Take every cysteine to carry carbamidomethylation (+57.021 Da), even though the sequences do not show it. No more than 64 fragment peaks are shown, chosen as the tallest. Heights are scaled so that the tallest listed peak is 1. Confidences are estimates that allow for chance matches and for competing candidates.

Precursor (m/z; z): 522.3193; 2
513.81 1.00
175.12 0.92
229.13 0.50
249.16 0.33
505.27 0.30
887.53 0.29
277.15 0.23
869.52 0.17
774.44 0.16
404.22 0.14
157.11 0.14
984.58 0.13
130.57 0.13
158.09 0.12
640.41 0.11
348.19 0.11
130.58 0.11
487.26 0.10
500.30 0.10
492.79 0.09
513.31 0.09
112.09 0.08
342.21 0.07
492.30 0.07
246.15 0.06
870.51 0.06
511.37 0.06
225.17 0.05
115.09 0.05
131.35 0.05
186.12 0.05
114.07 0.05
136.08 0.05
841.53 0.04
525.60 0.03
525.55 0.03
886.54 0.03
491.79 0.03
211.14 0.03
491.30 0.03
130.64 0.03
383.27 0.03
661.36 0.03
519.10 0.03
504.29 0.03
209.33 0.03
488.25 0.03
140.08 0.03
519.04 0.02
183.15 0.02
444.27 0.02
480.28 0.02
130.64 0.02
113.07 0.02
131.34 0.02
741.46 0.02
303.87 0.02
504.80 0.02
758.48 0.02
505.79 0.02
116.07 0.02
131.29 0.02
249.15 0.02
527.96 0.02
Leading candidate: RIIKETQR (0.99)
Modifications: none
Theoretical neutral mass: 1042.6247 Da
Mass error: -0.7 ppm
Bond coverage: 7 of 7
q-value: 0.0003
Measured neutral mass: 1042.624 Da
Order taken from the database: none
Fragment annotation:
513.81 1.00 (parent-NH3^2+)
175.12 0.92 (y1)
229.13 0.50 (none)
249.16 0.33 (none)
505.27 0.30 (none)
887.53 0.29 (y7)
277.15 0.23 (none)
869.52 0.17 (b7)
774.44 0.16 (y6)
404.22 0.14 (y3)
157.11 0.14 (y1-H2O)
984.58 0.13 (none)
130.57 0.13 (none)
158.09 0.12 (y1-NH3)
640.41 0.11 (b5)
348.19 0.11 (none)
130.58 0.11 (none)
487.26 0.10 (none)
500.30 0.10 (none)
492.79 0.09 (none)
513.31 0.09 (parent-H2O^2+)
112.09 0.08 (imm(R-NH3))
342.21 0.07 (none)
492.30 0.07 (none)
246.15 0.06 (none)
870.51 0.06 (y7-NH3)
511.37 0.06 (b4)
225.17 0.05 (none)
115.09 0.05 (none)
131.35 0.05 (none)
186.12 0.05 (none)
114.07 0.05 (none)
136.08 0.05 (none)
841.53 0.04 (a7)
525.60 0.03 (none)
525.55 0.03 (none)
886.54 0.03 (none)
491.79 0.03 (none)
211.14 0.03 (none)
491.30 0.03 (none)
130.64 0.03 (none)
383.27 0.03 (b3)
661.36 0.03 (y5)
519.10 0.03 (none)
504.29 0.03 (none)
209.33 0.03 (none)
488.25 0.03 (none)
140.08 0.03 (none)
519.04 0.02 (none)
183.15 0.02 (none)
444.27 0.02 (y7^2+)
480.28 0.02 (none)
130.64 0.02 (none)
113.07 0.02 (none)
131.34 0.02 (none)
741.46 0.02 (b6)
303.87 0.02 (none)
504.80 0.02 (none)
758.48 0.02 (none)
505.79 0.02 (none)
116.07 0.02 (none)
131.29 0.02 (none)
249.15 0.02 (none)
527.96 0.02 (none)

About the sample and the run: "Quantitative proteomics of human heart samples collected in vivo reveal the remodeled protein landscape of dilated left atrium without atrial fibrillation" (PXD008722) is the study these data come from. Species of origin: Homo sapiens. Recorded for this sample: material: right atrium biopsy; clinical group: mitral valve regurgitation; fraction: 8. Cleaved with trypsin. Data were collected with HCD fragmentation on Q Exactive.